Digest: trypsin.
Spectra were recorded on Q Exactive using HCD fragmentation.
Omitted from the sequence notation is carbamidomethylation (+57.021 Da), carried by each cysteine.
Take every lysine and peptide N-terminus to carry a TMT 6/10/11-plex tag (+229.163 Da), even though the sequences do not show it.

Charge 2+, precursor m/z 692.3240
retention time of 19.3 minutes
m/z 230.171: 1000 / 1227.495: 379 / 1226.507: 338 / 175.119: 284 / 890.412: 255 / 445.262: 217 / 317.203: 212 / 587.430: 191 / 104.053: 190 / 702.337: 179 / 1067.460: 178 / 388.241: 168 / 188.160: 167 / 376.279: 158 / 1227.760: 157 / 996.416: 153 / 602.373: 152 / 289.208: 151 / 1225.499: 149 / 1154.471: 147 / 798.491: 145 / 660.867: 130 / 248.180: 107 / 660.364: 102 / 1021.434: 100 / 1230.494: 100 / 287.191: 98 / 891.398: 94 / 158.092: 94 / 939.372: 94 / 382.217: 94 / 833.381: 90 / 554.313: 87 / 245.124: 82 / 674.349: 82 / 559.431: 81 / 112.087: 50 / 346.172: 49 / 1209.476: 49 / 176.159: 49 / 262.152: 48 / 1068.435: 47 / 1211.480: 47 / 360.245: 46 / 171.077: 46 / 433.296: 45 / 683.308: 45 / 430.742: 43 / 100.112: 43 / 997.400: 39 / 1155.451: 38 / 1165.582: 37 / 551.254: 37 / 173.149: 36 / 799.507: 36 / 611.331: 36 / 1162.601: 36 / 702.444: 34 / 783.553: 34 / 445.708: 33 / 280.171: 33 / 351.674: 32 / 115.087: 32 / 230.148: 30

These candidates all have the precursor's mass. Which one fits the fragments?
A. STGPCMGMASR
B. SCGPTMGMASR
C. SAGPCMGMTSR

C; SAGPCMGMTSR.

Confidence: almost certain, 99%
Peak annotations: imm M (104.05); imm R-NH3 (112.09); y1-NH3 (158.09); y1 (175.12); cleaved tag (230.17); y2-NH3 (245.12); y2 (262.15); a1 (289.21); b1 (317.20); y3-NH3 (346.17); a2 (360.25); b2 (388.24); b3 (445.26); y5 (551.25); a5 (674.35); p-H2O++ (683.31); b5 (702.34); b6 (833.38); b7 (890.41); y8 (939.37); y9 (996.42); b8 (1021.43); y10 (1067.46)